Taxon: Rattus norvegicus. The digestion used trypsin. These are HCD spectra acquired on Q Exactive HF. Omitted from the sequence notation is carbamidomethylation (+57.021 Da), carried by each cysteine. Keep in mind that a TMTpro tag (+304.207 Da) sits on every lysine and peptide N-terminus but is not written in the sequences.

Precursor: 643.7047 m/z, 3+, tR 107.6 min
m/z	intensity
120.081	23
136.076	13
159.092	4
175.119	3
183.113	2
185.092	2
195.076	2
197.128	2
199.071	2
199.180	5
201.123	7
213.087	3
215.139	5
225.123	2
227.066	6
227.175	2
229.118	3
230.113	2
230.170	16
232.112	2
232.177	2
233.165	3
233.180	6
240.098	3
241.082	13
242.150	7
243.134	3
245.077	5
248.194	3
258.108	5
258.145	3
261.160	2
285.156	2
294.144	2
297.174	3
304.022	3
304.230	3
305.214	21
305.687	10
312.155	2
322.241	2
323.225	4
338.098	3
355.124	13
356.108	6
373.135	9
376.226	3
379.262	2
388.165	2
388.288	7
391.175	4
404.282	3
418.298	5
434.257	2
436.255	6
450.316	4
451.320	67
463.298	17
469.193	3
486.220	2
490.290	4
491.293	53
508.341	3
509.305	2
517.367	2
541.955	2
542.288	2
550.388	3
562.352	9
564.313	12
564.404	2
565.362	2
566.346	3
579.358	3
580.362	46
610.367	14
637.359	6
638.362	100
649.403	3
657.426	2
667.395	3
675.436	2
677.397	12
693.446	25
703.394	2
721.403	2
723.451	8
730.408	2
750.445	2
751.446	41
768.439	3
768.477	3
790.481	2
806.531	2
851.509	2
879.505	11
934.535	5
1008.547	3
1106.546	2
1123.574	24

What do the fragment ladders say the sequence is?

The neutral mass is 1928.092 Da for the 3+ precursor at m/z 643.7047.

y ions read from the C-terminal end; the starting point is water plus a proton (19.018):
y1 451.320: +432.302 = K(+304.21)
y2 580.362: +129.042 = E
y3 693.446: +113.084 = L/I
y4 806.531: +113.085 = L/I
From the last y ion to the intact peptide (MH+): 1122.57 = an unassigned stretch

b series, N-terminal end first, starting from the mass of a proton (1.007):
b1 491.293: +490.286 = W with the terminal +304.21
b2 638.362: +147.069 = F
b3 751.446: +113.084 = L/I
b4 879.505: +128.059 = Q
b5 1008.547: +129.042 = E
b6 1123.574: +115.027 = D

The sequence assigned to this spectrum is WFLQEDILEK, and its computed mass is 1928.090 Da. These steps cannot tell L from I.

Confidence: high
Fragment ions: y1 = 451.320, y2 = 580.362, y3 = 693.446, y4 = 806.531, b1 = 491.293, b2 = 638.362, b3 = 751.446, b4 = 879.505, b5 = 1008.547, b6 = 1123.574, y2-H2O = 562.352, y3-H2O = 675.436, b6-NH3 = 1106.546, a1 = 463.298, a2 = 610.367, a3 = 723.451, a4 = 851.509, int. IL-CO = 199.180, int. DI-CO = 201.123, int. LE-CO = 215.139, int. LE-H2O = 225.123, int. ED-H2O = 227.066, int. IL = 227.175, int. DI = 229.118, int. QE-CO = 230.113, int. FL-CO = 233.165, int. QE-H2O = 240.098, int. LQ = 242.150, int. LE = 243.134, int. ED = 245.077, int. QE = 258.108, int. FL = 261.160, int. QED-H2O = 355.124, int. QED = 373.135, int. LQED = 486.220, imm F = 120.081, imm W = 159.092, intact tag = 305.214